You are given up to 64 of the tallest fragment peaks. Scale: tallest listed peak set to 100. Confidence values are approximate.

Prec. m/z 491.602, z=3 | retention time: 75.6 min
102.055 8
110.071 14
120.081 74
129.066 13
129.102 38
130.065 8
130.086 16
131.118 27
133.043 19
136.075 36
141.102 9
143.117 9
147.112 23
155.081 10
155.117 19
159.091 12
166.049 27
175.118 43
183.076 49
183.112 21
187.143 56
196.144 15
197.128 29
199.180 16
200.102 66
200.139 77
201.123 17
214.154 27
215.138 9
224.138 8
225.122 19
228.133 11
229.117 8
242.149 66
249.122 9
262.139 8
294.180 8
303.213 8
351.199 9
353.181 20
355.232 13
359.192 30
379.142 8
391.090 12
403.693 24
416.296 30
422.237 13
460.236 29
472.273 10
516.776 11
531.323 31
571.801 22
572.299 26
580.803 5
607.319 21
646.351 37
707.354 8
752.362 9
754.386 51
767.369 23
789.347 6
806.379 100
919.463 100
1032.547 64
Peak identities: 175.118 [y1 +R], 303.213 [y2 +K], 416.296 [y3 +L], 531.323 [y4 +D], 646.351 [y5 +D], 806.379 [y6 +C(cam)], 403.693 [y6++], 919.463 [y7 +L], 460.236 [y7++], 1032.547 [y8 +I], 516.776 [y8++], 580.803 [y9++ +Q], 200.102 [b2 +AQ], 200.139 [y3-NH3++], 789.347 [y6-NH3], 571.801 [y9-H2O++], 572.299 [y9-NH3++], 183.076 [b2-NH3], 201.123 [int(DL-CO)], 214.154 [int(QL-CO)], 229.117 [int(DL)], 242.149 [int(QL)], 355.232 [int(LQI)], 391.090 [int(C(cam)DD)], 133.043 [C(cam) immonium]
Ranked matches:
1. AQLQILC(cam)DDLKR	99%
Modifications: carbamidomethylation on C7 | Elemental formula: C62H109N19O20S | Calculated monoisotopic mass: 1471.7817 Da | Matched intensity: 54% | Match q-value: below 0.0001 | Protein's organism: Mytilus edulis | Precursor neutral mass: 1471.784 Da | Residues the ladder does not order: A1-Q2
Apparently also in the isolation window: NIFGQAGFK, charge 2, m/z 491.26; its peaks: 147.112 [y1], 228.133 [b2], 294.180 [y2], 351.199 [y3], 422.237 [y4], 607.319 [y6], 754.386 [y7]

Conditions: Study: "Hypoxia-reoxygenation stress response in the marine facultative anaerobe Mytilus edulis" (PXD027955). Organism: Mytilus edulis. The sample: material: digestive gland mitochondria; extract: phosphoprotein enrichment; treatment: hypoxia-reoxygenation (10 min anoxia, 15 min reoxygenation). For digestion, trypsin was used. Data acquired on Q Exactive.